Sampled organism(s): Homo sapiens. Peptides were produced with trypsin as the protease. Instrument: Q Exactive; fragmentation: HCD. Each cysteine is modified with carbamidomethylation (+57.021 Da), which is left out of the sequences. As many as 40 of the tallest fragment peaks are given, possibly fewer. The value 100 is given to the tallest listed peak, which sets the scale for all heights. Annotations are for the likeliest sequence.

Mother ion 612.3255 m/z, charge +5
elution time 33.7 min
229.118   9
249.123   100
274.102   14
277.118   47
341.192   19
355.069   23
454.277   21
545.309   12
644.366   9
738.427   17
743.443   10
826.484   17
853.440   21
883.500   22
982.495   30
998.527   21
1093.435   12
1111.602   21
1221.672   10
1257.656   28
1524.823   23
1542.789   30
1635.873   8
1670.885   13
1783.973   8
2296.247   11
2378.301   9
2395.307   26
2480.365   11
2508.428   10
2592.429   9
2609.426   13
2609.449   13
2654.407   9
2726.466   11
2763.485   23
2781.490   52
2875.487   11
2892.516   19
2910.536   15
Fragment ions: a2 (249.123) | y25 (2781.490) | b2 (277.118) | y9 (982.495) | y14 (1542.789) | y11 (1257.656) | y21 (2395.307) | y25-H2O (2763.485) | y4 (454.277) | y3 (341.192) | y26-H2O (2892.516) | y7 (738.427) | y26 (2910.536) | int. GDT (274.102) | y15 (1670.885) | y23 (2609.449) | y20 (2296.247) | y21-NH3 (2378.301) | y23-NH3 (2592.429) | int. ID (229.118) | y16 (1783.973)
Suggested sequence: FEGDTLVNRIELKGIDFKEDGNILGHK (99%)
Mods: none
Formula: C136H217N37O43
Theoretical neutral mass: 3056.5931 Da
Share of listed intensity explained: 65%
Backbone bonds with an ion: 13 of 26
Protein: Green fluorescent protein (GFP, P42212)
Location: 114-140
Taxon: Aequorea victoria
Measured neutral mass: 3056.591 Da